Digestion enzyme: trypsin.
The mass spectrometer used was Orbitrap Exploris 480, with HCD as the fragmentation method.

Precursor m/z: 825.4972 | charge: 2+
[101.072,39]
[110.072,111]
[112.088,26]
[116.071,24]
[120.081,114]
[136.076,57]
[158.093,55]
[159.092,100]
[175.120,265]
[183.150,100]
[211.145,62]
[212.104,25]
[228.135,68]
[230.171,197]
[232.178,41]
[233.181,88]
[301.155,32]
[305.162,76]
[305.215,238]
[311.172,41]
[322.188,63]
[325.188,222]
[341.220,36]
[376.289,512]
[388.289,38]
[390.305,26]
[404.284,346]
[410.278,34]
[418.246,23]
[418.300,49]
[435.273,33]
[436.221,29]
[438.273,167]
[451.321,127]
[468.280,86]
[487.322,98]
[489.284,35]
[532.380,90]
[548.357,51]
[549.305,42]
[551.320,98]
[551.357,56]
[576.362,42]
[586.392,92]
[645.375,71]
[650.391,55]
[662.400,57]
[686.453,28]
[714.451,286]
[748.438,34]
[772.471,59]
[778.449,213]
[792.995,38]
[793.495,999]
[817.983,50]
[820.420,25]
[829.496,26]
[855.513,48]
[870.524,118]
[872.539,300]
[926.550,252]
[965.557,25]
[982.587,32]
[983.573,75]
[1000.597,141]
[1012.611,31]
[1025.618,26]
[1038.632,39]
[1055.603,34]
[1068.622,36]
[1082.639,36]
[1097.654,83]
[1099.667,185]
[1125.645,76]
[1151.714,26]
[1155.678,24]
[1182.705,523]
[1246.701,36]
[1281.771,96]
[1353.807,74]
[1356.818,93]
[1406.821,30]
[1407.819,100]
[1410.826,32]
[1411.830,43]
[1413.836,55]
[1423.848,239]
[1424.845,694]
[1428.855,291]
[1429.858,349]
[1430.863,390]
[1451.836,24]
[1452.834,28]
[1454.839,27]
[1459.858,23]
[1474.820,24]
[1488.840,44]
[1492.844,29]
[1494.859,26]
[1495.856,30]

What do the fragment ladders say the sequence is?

The neutral mass is 1648.980 Da for the 2+ precursor at m/z 825.4972.

The y ions, taken from the C-terminus, build up from water plus a proton (19.018):
y1 175.120: +156.102 = R
y2 322.188: +147.068 = F
y3 435.273: +113.085 = L/I
y4 548.357: +113.084 = L/I
y5 662.400: +114.043 = N
y7 872.539: +210.139 = a gap consistent with L/I + P
y8 1000.597: +128.058 = Q
y9 1099.667: +99.070 = V
y10 1246.701: +147.034 = M(+15.99)
How far from the last y ion to MH+? 403.29 = V with the terminal +304.21

b ions in order from the N-terminus, measured from a proton (1.007):
b1 404.284: +403.277 = V with the terminal +304.21
b2 551.320: +147.036 = M(+15.99)
b3 650.391: +99.071 = V
b4 778.449: +128.058 = Q

Result: [+304.2071]-VM[+15.9949]VQ<210.139>NLLFR, incomplete where a mass is shown. L = Leu or Ile.

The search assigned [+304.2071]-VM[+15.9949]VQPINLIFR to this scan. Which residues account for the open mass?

- PI: calculated 210.137, observed 210.139
Its calculated mass is 1648.966 Da, and the precursor gives 1648.980.

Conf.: near certain, 99%
Fragment assignments: 101.072 imm Q, 112.088 imm R-NH3, 120.081 imm F, 158.093 y1-NH3, 175.120 y1, 305.162 y2-NH3, 305.215 tag ion, 322.188 y2, 325.188 int(VQP), 341.220 int(INL), 376.289 a1, 404.284 b1, 418.246 y3-NH3, 435.273 y3, 438.273 int(VQPI), 487.322 b2-CH4SO, 548.357 y4, 551.320 b2, 551.357 int(PINLI), 586.392 b3-CH4SO, 645.375 y5-NH3, 650.391 b3, 662.400 y5, 714.451 b4-CH4SO, 778.449 b4, 793.495 prec-CH4SO^2+, 855.513 y7-NH3, 872.539 y7, 983.573 y8-NH3, 1000.597 y8, 1038.632 b7-CH4SO, 1082.639 y9-NH3, 1099.667 y9, 1151.714 b8-CH4SO, 1182.705 y10-CH4SO, 1246.701 y10